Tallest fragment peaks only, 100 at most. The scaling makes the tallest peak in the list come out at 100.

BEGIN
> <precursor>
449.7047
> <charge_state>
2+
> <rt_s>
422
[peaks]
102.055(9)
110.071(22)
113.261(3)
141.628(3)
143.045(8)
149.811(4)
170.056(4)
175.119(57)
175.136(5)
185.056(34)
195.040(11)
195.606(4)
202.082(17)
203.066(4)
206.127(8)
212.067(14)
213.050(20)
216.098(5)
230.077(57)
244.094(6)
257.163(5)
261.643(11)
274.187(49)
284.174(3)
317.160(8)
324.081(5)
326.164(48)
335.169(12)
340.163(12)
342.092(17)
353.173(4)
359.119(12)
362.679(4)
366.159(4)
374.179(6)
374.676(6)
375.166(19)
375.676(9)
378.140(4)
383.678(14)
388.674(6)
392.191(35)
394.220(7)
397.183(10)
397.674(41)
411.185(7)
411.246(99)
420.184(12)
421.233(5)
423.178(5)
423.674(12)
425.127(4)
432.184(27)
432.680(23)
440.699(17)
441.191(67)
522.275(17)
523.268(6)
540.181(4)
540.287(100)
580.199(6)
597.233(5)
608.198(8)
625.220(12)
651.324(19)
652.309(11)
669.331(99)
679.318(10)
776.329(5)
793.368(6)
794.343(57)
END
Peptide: DNEEHVR
Confidence in the match: confident, 99%
Alternatives: nothing close
PTMs: none
Molecular formula: C35H55N13O15
Error: +0.9 ppm
Intensity explained: 67%
Bonds covered: 6 of 6
From protein: Bifunctional purine biosynthesis protein PurH (purH, B2URE6)
Position in protein: 80-86
Species: Akkermansia muciniphila
Precursor neutral mass: 897.395 Da
Order not shown by the fragments: none
Fragment annotation: 540.29 = y4, 669.33 = y5, 411.25 = y3, 441.19 = precursor-NH3 2+, 175.12 = y1, 230.08 = b2, 274.19 = y2, 326.16 = y5-H2O 2+, 392.19 = y6 2+, 110.07 = H immonium, 213.05 = b2-NH3, 651.32 = y5-H2O, 342.09 = b3-NH3, 202.08 = a2, 440.70 = precursor-H2O 2+, 522.28 = y4-H2O, 212.07 = b2-H2O, 383.68 = y6-NH3 2+, 335.17 = y5 2+, 625.22 = b5, 359.12 = b3, 261.64 = y4-H2O 2+, 652.31 = y5-NH3, 102.06 = E immonium, 608.20 = b5-NH3, 394.22 = y3-NH3, 244.09 = internal NE, 257.16 = y2-NH3, 216.10 = internal NE-CO

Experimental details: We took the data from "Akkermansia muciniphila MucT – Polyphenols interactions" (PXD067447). The sample comes from Akkermansia muciniphila ATCC BAA-835. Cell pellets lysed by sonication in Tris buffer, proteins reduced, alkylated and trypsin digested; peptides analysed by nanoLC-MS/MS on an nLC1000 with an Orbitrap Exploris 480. Sample details: strain: MucT (ATCC BAA-835); material: cells; medium: basal medium; treatment: vehicle control; time: 21 h. Enzymatic digestion was performed using trypsin. The mass spectrometer used was Orbitrap Exploris 480, with HCD as the fragmentation method.